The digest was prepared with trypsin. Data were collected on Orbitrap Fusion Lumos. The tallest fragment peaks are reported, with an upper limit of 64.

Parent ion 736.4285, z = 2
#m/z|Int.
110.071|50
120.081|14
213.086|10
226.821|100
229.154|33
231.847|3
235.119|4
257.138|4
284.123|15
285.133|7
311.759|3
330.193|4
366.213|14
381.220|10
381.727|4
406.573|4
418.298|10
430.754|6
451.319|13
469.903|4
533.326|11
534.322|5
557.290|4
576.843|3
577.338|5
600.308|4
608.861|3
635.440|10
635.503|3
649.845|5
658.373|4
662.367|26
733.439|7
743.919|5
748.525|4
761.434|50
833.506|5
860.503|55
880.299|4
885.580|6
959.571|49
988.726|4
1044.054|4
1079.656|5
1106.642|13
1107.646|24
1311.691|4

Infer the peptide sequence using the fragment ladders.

The neutral mass calculated from the precursor m/z 736.4285 and charge 2+ is 1470.842 Da.

b-ion series, N-terminus onward, starting at 1.007 (a proton):
b1 418.298: +417.291 = L/I with the terminal +304.21
b2 533.326: +115.028 = D
b3 662.367: +129.041 = E
b4 761.434: +99.067 = V
b5 860.503: +99.069 = V
b6 959.571: +99.068 = V
b7 1106.642: +147.071 = F
What is left from the last b ion to MH+ less water: 347.20 = an unresolved gap

These singly charged ions give only part of the sequence: (tmtpro)-LDEVVVF{347.20}. Each L may be isoleucine.

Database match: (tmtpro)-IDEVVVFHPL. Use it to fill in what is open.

The gap of 347.20 is HPL, calculated 347.196.
Total: 1470.841 Da calculated, 1470.842 Da from the precursor.

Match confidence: 99%
Peak annotations: y2+ 229.154 | y3+ 366.213 | b1+ 418.298 | b2+ 533.326 | b3+ 662.367 | b4+ 761.434 | b5+ 860.503 | b6+ 959.571 | b7+ 1106.642 | a4+ 733.439 | HP internal 235.119 | FH-CO internal 257.138 | FH internal 285.133 | immonium H 110.071 | immonium F 120.081